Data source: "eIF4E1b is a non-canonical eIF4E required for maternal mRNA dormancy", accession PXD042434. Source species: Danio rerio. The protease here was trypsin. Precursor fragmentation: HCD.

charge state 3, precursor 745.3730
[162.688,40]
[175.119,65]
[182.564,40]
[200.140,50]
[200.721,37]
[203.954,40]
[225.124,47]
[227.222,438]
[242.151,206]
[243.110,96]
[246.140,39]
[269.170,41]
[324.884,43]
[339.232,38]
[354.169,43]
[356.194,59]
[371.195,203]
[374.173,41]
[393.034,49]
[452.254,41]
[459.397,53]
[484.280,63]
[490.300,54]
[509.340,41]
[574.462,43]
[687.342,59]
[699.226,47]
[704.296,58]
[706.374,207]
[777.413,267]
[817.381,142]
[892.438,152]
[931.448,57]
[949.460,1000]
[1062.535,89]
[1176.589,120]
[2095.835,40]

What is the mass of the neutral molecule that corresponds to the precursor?
2233.097 Da, where the mass equals 3 times (m/z − 1.00728).

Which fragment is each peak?
175.119 is y1, 490.300 is y4, 706.374 is y6, 777.413 is y7, 892.438 is y8, 949.460 is y9, 1062.535 is y10, 1176.589 is y11, 242.151 is b2, 371.195 is b3, 484.280 is b4, 817.381 is b7, 931.448 is y9-H2O, 225.124 is b2-NH3, 354.169 is b3-NH3, 243.110 is internal-QN, 356.194 is internal-LQN

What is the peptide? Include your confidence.
LQEISDMLQNIGN(+0.98)ASETTLR, probability 99%

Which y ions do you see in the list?
y1, y4, y6, y7, y8, y9, y10 and y11.

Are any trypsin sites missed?
Zero missed sites.